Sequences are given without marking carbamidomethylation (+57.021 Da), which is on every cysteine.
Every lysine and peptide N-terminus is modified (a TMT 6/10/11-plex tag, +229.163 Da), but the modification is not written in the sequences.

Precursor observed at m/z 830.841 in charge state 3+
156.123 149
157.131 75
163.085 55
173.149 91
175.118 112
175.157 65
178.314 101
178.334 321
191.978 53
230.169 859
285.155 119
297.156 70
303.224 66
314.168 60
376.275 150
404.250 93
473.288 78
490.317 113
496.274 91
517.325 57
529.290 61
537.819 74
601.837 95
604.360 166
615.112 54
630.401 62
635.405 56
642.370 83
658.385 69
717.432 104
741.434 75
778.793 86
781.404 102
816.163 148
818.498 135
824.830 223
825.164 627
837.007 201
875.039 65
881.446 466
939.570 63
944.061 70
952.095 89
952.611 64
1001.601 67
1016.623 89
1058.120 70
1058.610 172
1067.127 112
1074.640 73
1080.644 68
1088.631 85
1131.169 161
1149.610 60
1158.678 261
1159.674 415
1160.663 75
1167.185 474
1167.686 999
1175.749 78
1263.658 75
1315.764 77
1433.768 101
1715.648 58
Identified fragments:
230.169 cleaved tag
303.224 a1
376.275 y1
473.288 b4^2
490.317 y2
529.290 b5-NH3^2
537.819 b5^2
601.837 b6^2
604.360 y3
658.385 b7^2
717.432 y4
818.498 y5
824.830 p-H2O^3
825.164 p-NH3^3
837.007 b8^2
944.061 b10^2
952.095 y10^2
1016.623 y11^2
1058.120 b12^2
1074.640 b5
1080.644 y12^2
1175.749 y6
1315.764 b7
Candidate sequences:
  TQEKEQIKTLNNK - 99%
PTMs: only the fixed ones; Elemental formula: C98[13C]16H196N24[15N]4O32; Monoisotopic mass: 2489.4989 Da; Matched intensity: 38%; Bond coverage: 12 of 12; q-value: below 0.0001; Source protein: Keratin, type II cytoskeletal 8 (KRT8, P05787); Residues: 89-101; Protein's organism: Homo sapiens; Measured neutral mass: 2489.501 Da; Residues the ladder does not order: none

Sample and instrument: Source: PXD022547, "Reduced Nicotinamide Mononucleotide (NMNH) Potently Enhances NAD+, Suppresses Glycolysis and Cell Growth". Taxon: Homo sapiens. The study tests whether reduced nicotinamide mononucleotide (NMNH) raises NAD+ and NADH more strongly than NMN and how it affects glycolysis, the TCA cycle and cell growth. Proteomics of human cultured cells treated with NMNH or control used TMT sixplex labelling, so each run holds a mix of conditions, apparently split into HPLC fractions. Proteins extracted in 8 M urea, reduced, alkylated, trypsin digested 14 h, TMT sixplex labelled, pooled, desalted, HPLC fractionated; nano-LC-MS/MS on Orbitrap Fusion Lumos in data-dependent acquisition. Conditions of this sample: material: cultured cells. Cleaved with trypsin. Fragmentation: HCD; instrument: Orbitrap Fusion Lumos.